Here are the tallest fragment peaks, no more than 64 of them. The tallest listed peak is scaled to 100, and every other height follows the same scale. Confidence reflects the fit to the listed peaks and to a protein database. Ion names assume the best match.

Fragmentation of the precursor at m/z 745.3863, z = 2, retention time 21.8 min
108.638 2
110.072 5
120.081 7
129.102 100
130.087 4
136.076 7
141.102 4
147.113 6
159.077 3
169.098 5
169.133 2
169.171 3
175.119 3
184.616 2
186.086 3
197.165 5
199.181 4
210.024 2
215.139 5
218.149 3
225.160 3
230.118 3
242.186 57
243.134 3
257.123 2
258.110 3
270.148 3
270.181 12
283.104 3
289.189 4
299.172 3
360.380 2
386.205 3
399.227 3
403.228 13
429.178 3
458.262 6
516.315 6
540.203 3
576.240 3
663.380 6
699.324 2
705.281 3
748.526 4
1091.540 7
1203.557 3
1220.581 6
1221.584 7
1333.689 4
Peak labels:
mz,ion
147.113,y1 +K
218.149,y2 +A
289.189,y3 +A
403.228,y4 +N
516.315,y5 +I
663.380,y6 +F
1091.540,y10
1220.581,y11 +E
1333.689,y12 +L
270.181,b2 +[Carbamidomethyl]-VL
399.227,b3 +E
699.324,b6 +GNE
130.087,y1-NH3
386.205,y4-NH3
1203.557,y11-NH3
129.102,a1
242.186,a2
186.086,int. NA
215.139,int. LE-CO
243.134,int. LE
257.123,int. NAA
258.110,int. EQ
299.172,int. INA
120.081,imm. F
1221.584,y11 iso1
Top hit: [Carbamidomethyl]-VLEGNEQFINAAK
ID confidence: 85%
Runners-up: something unlisted, 15%
Modifications: carbamidomethylation on the N-terminus | Calculated monoisotopic mass: 1488.7573 Da | Explained intensity: 76% | Cleavages seen: 10 of 12 | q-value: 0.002 | Protein's organism: Sus scrofa | Precursor neutral mass: 1488.758 Da | Stretches of unproven order: G4-E6

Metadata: Digestion enzyme: trypsin. The mass spectrometer used was Q Exactive HF, with HCD as the fragmentation method.